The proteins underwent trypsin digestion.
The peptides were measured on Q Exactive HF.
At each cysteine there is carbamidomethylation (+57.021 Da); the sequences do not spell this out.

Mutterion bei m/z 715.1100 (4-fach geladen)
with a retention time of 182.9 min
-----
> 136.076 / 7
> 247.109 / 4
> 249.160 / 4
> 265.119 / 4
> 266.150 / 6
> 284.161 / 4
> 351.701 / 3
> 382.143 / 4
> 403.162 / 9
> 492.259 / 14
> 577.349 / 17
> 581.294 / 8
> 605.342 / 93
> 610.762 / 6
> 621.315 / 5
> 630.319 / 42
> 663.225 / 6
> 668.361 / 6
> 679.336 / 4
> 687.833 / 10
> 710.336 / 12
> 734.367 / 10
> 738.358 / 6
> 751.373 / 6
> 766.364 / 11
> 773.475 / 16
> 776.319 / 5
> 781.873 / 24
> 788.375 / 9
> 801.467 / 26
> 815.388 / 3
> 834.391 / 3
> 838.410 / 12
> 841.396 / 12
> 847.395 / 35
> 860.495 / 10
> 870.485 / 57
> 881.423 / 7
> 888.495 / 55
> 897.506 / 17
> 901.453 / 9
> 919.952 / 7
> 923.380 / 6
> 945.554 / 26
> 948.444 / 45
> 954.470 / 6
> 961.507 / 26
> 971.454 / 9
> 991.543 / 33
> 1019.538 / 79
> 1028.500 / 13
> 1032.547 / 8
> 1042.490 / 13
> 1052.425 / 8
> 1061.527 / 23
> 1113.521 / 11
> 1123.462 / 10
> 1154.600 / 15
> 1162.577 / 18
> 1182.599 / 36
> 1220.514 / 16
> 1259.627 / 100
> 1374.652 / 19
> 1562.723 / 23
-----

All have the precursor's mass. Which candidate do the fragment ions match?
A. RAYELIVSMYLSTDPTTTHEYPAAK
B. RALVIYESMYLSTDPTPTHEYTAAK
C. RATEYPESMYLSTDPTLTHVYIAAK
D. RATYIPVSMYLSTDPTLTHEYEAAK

D, which is RATYIPVSMYLSTDPTLTHEYEAAK. Series b and y, matched ions: 1 for A, 0 for B, 2 for C and 22 for D.

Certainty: confident
Labelled peaks:
| m/z | ion |
|---|---|
| 136.076 | immonium Y |
| 247.109 | internal TY-H2O |
| 265.119 | internal TY |
| 266.150 | internal PVS-H2O |
| 284.161 | internal PVS |
| 351.701 | b6²⁺ |
| 382.143 | internal SMY |
| 492.259 | b4 |
| 577.349 | a5 |
| 581.294 | y5 |
| 605.342 | b5 |
| 621.315 | y11-H2O²⁺ |
| 630.319 | y11²⁺ |
| 687.833 | y12²⁺ |
| 710.336 | y6 |
| 738.358 | y13²⁺ |
| 781.873 | y14²⁺ |
| 801.467 | b7 |
| 838.410 | y15²⁺ |
| 847.395 | y7 |
| 860.495 | a8 |
| 870.485 | b8-H2O |
| 888.495 | b8 |
| 919.952 | y16²⁺ |
| 948.444 | y8 |
| 991.543 | a9 |
| 1019.538 | b9 |
| 1061.527 | y9 |
| 1154.600 | a10 |
| 1162.577 | y10 |
| 1182.599 | b10 |
| 1259.627 | y11 |
| 1374.652 | y12 |
| 1562.723 | y14 |